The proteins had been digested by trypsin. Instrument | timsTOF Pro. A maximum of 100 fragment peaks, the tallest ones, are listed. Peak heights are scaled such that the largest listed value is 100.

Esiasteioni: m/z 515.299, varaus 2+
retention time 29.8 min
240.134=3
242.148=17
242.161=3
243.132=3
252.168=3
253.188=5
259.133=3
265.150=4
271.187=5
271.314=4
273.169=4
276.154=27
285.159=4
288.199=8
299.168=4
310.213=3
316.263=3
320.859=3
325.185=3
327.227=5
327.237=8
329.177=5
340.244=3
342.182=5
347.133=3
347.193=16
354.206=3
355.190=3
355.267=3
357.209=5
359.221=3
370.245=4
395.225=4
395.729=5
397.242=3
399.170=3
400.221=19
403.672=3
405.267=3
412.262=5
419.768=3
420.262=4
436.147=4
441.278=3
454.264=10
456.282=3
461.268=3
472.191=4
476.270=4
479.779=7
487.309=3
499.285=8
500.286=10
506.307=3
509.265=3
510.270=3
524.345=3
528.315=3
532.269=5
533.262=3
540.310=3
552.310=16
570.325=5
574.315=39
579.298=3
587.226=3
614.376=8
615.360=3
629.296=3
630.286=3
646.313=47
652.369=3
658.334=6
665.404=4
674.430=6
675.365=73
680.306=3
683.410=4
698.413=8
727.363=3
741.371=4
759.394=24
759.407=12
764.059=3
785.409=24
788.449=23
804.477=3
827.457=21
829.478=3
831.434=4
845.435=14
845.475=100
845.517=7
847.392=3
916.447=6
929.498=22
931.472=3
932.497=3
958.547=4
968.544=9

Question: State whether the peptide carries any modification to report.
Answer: Modifications to report: none.

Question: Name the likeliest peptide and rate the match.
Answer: ALGLTGGLAKE
Match probability: 99%

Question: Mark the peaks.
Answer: {"242.148": "b3", "259.133": "y2-NH3", "276.154": "y2", "299.168": "int GGLA", "329.177": "y3-H2O", "347.193": "y3", "370.245": "int GLAK", "456.282": "b5", "479.779": "y10^2", "499.285": "y5-H2O", "552.310": "b7-H2O", "570.325": "b7", "574.315": "y6", "658.334": "y7-NH3", "665.404": "b8-H2O", "675.365": "y7", "683.410": "b8", "788.449": "y8", "827.457": "y9-H2O", "845.475": "y9", "958.547": "y10"}

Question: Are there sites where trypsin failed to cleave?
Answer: Count: 1. Location: after K10.

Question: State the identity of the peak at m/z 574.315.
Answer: The peak at m/z 574.315 belongs to y6, i.e. the last 6 residues (GGLAKE), charge 1+.

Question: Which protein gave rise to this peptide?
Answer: Succinate--CoA ligase [ADP-forming] subunit beta (sucC, B8GYZ1), residues 176 to 186.

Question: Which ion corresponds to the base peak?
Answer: You are looking at y9 at m/z 845.475, which corresponds to the last 9 residues (GLTGGLAKE), charge 1+.